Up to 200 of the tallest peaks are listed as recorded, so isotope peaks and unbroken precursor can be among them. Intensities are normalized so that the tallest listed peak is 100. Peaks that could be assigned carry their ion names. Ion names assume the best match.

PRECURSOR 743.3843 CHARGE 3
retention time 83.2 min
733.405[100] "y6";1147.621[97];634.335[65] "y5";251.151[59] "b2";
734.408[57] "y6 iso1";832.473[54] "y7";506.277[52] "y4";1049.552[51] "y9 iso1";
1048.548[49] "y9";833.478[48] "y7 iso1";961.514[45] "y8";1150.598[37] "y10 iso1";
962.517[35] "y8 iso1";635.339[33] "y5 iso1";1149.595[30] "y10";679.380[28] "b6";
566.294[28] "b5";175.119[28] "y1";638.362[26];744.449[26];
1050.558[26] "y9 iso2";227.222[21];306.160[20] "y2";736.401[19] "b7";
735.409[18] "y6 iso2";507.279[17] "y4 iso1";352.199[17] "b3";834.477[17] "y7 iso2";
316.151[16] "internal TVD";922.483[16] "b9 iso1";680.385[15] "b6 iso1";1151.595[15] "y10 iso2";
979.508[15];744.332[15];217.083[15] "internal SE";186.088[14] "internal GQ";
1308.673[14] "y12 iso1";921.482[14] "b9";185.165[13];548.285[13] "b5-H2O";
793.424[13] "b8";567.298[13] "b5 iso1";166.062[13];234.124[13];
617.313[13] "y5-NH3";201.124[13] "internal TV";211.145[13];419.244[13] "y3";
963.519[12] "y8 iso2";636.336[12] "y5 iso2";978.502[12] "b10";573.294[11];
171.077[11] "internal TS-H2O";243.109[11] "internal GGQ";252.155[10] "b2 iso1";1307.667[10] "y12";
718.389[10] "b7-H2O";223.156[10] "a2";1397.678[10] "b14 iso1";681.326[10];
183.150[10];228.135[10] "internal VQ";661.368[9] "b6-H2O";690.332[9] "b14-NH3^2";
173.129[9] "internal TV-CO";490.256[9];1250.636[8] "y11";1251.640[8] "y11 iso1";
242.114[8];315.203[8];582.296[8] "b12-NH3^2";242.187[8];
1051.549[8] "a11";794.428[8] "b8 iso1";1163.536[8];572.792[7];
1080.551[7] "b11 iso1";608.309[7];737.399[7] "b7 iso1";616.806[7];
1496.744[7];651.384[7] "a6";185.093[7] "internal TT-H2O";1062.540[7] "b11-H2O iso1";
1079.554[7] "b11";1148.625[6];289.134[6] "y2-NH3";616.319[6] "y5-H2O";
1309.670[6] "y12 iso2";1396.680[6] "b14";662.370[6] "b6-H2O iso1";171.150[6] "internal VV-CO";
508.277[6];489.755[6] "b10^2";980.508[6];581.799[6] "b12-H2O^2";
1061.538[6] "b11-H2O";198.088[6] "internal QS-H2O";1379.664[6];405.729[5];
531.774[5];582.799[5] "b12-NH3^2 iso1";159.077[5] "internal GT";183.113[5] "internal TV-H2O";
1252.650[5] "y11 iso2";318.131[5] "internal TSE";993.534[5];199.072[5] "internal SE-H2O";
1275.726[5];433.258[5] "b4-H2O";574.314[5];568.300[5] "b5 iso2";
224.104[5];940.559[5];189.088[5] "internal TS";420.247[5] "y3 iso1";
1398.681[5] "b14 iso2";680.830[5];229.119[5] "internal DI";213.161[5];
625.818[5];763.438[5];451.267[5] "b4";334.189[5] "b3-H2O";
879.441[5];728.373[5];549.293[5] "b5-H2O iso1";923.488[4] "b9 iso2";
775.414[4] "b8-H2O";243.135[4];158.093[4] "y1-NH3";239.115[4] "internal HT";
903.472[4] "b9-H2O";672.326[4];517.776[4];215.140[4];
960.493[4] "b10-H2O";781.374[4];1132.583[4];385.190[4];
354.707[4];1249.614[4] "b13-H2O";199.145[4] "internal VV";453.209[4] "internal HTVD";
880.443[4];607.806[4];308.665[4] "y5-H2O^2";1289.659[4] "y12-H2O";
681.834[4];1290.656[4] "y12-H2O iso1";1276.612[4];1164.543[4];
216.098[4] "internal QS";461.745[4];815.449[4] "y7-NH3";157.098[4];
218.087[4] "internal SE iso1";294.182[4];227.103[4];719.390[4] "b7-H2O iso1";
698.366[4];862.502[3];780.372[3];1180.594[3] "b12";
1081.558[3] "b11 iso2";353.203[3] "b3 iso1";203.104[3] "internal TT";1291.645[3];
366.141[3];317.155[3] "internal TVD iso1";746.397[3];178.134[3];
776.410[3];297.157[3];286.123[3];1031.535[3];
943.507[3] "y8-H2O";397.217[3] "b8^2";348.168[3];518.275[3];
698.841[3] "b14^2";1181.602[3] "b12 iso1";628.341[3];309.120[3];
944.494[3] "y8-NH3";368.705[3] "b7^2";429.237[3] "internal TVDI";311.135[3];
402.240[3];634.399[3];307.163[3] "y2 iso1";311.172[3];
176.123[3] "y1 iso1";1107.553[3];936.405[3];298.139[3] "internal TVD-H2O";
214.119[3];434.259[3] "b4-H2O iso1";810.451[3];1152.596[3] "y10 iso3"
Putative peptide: LHTVDIGGQGTTSEVVQSIMR, secure, 99%
Modified residues: none
Elemental formula: C93H158N28O33S
Mass error: +2.0 ppm
Cleavages seen: 19 of 20
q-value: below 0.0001
Protein's organism: Danio rerio
Order not shown by the fragments: L1-H2

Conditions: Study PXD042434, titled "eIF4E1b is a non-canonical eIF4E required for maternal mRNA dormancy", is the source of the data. The sample was obtained from Danio rerio. Digestion protease: trypsin. The fragmentation method was HCD.